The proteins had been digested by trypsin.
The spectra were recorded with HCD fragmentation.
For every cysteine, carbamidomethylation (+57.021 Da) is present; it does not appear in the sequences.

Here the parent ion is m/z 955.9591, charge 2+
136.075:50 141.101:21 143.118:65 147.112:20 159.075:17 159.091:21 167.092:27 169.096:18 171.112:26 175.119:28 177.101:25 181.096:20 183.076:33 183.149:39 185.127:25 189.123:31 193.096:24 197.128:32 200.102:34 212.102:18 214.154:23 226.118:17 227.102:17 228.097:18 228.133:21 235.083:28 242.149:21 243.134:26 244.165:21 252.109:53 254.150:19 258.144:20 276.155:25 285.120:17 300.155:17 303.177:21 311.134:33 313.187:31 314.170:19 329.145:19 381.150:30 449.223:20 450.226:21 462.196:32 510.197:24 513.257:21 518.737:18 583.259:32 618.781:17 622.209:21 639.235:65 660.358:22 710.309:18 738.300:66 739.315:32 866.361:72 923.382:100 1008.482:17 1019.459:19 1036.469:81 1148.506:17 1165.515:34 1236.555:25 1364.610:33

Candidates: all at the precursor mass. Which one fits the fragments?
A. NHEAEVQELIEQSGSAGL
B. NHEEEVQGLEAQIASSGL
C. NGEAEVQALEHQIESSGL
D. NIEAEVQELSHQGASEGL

Candidate B.

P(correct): 99%
What each peak is:
m/z 159.075: int. AS
m/z 171.112: y2-H2O+
m/z 185.127: int. IA
m/z 189.123: y2+
m/z 200.102: int. AQ
m/z 214.154: int. QI-CO
m/z 228.133: int. VQ
m/z 235.083: b2-NH3+
m/z 242.149: int. QI
m/z 243.134: int. LE
m/z 252.109: b2+
m/z 258.144: y3-H2O+
m/z 276.155: y3+
m/z 300.155: int. GLE
m/z 311.134: int. EAQ-H2O
m/z 313.187: int. AQI
m/z 314.170: int. LEA
m/z 329.145: int. EAQ
m/z 381.150: b3+
m/z 510.197: b4+
m/z 518.737: b9++
m/z 583.259: b10++
m/z 618.781: b11++
m/z 622.209: b5-NH3+
m/z 639.235: b5+
m/z 710.309: a6+
m/z 738.300: b6+
m/z 866.361: b7+
m/z 923.382: b8+
m/z 1036.469: b9+
m/z 1165.515: b10+
m/z 1236.555: b11+
m/z 1364.610: b12+